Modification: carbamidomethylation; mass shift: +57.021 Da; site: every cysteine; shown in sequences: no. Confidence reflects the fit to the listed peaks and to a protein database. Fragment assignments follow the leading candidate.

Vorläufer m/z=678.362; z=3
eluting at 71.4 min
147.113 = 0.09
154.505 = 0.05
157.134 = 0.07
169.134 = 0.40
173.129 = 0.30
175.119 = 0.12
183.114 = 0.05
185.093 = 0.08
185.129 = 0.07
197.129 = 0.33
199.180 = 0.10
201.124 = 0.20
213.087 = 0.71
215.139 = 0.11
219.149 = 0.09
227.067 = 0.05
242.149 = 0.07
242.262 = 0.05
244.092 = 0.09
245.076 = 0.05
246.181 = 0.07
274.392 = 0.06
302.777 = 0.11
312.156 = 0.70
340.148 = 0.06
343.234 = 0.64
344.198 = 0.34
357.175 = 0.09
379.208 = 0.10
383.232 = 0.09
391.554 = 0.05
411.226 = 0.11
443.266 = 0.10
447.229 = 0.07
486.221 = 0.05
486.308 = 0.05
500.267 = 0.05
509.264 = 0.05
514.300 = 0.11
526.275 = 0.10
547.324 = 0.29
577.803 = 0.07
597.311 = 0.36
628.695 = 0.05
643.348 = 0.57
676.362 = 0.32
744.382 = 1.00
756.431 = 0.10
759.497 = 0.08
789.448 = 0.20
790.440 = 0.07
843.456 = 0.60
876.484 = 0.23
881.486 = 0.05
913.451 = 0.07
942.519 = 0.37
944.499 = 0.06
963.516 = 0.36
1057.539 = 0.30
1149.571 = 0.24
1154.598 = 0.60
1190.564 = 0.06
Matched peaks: 343.234 is y3, 643.348 is b6, 169.134 is a2, 963.516 is y9, 344.198 is b3, 197.129 is b2, 676.362 is y6, 547.324 is y5, 1149.571 is y11, 876.484 is y8, 789.448 is y7, 514.300 is b5, 443.266 is b4, 756.431 is b7, 147.113 is y1, 357.175 is int LQD, 246.181 is y2, 486.308 is a5, 509.264 is y10-17^2+, 486.221 is int ELQD
Match: PVFVAELQDASSIEGFPVK, 0.99
Formula: C94H145N21O29 | Bond coverage: 15 of 18 | From protein: Protein Obscurin (Obsc, A8DYP0) | Observed mass: 2032.064 Da | Residues whose order the peaks leave open: P1-V2, D9-A10, G15-F16

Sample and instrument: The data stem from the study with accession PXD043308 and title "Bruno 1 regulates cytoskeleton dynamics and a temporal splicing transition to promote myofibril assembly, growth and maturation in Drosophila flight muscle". The sample originates from Drosophila melanogaster. Proteolytic enzyme: trypsin. Instrument: Q Exactive HF (fragmentation by HCD).